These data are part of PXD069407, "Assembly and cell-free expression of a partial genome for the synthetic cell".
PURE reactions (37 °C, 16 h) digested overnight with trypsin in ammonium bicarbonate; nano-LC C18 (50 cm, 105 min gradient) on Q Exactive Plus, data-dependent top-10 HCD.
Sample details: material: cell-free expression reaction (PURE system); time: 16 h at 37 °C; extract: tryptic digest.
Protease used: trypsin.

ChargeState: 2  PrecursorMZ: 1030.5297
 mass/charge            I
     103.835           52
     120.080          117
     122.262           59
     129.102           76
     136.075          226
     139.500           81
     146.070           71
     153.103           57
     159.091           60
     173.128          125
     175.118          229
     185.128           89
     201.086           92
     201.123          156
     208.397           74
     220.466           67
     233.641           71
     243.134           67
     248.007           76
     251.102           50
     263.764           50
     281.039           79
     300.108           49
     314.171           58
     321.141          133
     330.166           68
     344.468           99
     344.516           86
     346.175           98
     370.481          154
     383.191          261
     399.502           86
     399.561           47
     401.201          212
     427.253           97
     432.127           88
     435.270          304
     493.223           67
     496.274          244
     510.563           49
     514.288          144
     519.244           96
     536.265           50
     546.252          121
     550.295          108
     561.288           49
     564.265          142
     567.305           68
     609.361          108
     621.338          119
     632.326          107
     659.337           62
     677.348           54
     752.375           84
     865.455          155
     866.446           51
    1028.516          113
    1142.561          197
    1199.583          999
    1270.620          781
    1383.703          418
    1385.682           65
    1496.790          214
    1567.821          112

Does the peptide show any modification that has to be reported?
The answer is no.

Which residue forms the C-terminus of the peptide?
Arginine (R)

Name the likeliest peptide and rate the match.
YSLEALLAGNYLMADLFR
Probability correct: 99%

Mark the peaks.
immonium F at 120.08, immonium Y at 136.08, internal SL-CO at 173.13, y1 at 175.12, internal AL at 185.13, internal EA at 201.09, internal SL at 201.12, internal LE at 243.13, b2 at 251.10, internal LEA at 314.17, internal SLE at 330.17, b3-H2O at 346.18, internal SLEA at 401.20, internal LEAL at 427.25, y3 at 435.27, b4 at 493.22, b5-H2O at 546.25, y4 at 550.30, b5 at 564.27, y5 at 621.34, b6-H2O at 659.34, b6 at 677.35, y6 at 752.38, y7 at 865.46, y8 at 1028.52, y9 at 1142.56, y10 at 1199.58, y11 at 1270.62, y12 at 1383.70, y13 at 1496.79, y14 at 1567.82

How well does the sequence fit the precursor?
The m/z should be 1030.5297 in theory, so the error is 0.0 ppm.

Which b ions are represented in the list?
b2, b4, b5 and b6.

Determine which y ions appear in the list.
y1, y3, y4, y5, y6, y7, y8, y9, y10, y11, y12, y13 and y14.